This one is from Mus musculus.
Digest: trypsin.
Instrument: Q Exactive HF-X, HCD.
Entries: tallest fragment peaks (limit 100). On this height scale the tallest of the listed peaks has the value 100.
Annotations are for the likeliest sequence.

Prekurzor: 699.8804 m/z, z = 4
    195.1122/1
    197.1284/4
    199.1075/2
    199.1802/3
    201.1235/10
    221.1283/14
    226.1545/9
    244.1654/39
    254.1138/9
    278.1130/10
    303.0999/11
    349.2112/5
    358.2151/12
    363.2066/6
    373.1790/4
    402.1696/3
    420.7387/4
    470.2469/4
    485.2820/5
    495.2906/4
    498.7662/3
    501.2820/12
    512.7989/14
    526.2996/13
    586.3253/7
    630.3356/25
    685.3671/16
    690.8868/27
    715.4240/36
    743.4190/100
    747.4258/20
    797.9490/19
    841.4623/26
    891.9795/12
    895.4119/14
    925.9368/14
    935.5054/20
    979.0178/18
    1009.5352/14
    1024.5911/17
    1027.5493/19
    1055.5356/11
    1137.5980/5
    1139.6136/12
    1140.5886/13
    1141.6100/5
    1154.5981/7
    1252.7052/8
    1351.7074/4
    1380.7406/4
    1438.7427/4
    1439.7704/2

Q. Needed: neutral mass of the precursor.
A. Evaluating 4 × (m/z − 1.00728) gives 2795.492 Da.

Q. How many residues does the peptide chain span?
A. 27 residues long.

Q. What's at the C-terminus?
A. It is lysine (K).

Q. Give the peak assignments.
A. y2 at 244.1654, y5 at 526.2996, y10 at 1024.5911, y10^2 at 512.7989, y11 at 1139.6136, y12 at 1252.7052, y13 at 1380.7406, y13^2 at 690.8868, y14^2 at 747.4258, y15^2 at 797.9490, y16^2 at 841.4623, y17^2 at 891.9795, y18^2 at 935.5054, y19^2 at 979.0178, y20^2 at 1027.5493, y20^3 at 685.3671, b6 at 630.3356, b7 at 743.4190, b8^2 at 420.7387, y2-H2O at 226.1545, b7-H2O^2 at 363.2066, b10-H2O^2 at 498.7662, a7 at 715.4240, internal-PT at 199.1075

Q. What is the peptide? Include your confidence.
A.
* FGRAPTLPSSTSTLQLDGLTRAPGQPK - 99%

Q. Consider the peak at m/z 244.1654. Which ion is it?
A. The signal at m/z 244.1654 is annotated y2: the last 2 residues (PK), charge 1+.

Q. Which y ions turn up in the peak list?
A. y2, y5, y10, y11, y12, y13, y14, y15, y16, y17, y18, y19 and y20.